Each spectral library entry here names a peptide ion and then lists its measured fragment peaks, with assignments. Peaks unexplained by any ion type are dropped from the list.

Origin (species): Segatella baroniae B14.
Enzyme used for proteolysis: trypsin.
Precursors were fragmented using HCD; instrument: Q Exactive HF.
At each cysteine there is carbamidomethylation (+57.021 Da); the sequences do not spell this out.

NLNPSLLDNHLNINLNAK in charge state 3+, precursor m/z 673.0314
147.1125	15	y1
200.1393	100	a2
211.1076	42	b2-NH3
212.1024	14	internal-NP
218.1503	17	y2
228.1340	84	b2
280.1650	17	y5++
298.1764	16	internal-PSL
315.1656	15	y3-NH3
325.1509	13	b3-NH3
332.1933	25	y3
342.1758	24	b3
559.3140	34	y5
633.3316	14	y11++
689.8754	24	y12++
746.4189	17	y13++
786.4474	36	y7
789.9323	20	y14++
829.9481	22	y15-NH3++
838.4604	77	y15++
895.4839	21	y16++
899.5312	31	y8
1036.5941	18	y9
1150.6348	16	y10
1231.6364	13	b11
1265.6556	26	y11
1378.7441	15	y12
Probability: 99%

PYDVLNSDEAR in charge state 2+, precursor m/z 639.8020
136.0759	47	immonium Y
175.1192	24	y1
217.0820	19	internal-DE-CO
233.1286	90	a2
245.0771	9	internal-DE
246.1562	22	y2
261.1236	24	b2
332.1087	38	internal-SDE
375.1990	21	y3
376.1508	100	b3
447.2245	24	a4
475.2191	25	b4
490.2303	8	y4
577.2579	19	y5
691.3013	52	y6
804.3844	72	y7
903.4543	34	y8
1018.4811	78	y9
1181.5450	37	y10
Probability: 99%

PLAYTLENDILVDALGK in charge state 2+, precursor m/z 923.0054
129.1023	12	y1-H2O
136.0756	20	immonium Y
147.1123	9	y1
183.1491	84	a2
186.1231	8	y2-H2O
204.1344	31	y2
211.1440	83	b2
244.0924	10	internal-EN
282.1809	100	b3
317.2191	17	y3
388.2560	25	y4
417.2503	30	a4
445.2442	24	b4
503.2824	40	y5
528.2804	21	b5-H2O
546.2925	13	b5
602.3528	27	y6
641.3609	14	b6-H2O
659.3723	10	b6
715.4347	32	y7
788.4145	11	b7
828.5178	19	y8
913.9968	8	prec-H2O++
943.5494	19	y9
1017.4916	22	b9
1057.5863	37	y10
1113.5432	8	b10-NH3
1130.5767	20	b10
1186.6290	60	y11
1243.6564	18	b11
1244.6556	18	b11 isotope
1299.7164	52	y12
1400.7655	66	y13
1563.8260	41	y14
1634.8643	38	y15
Probability: 99%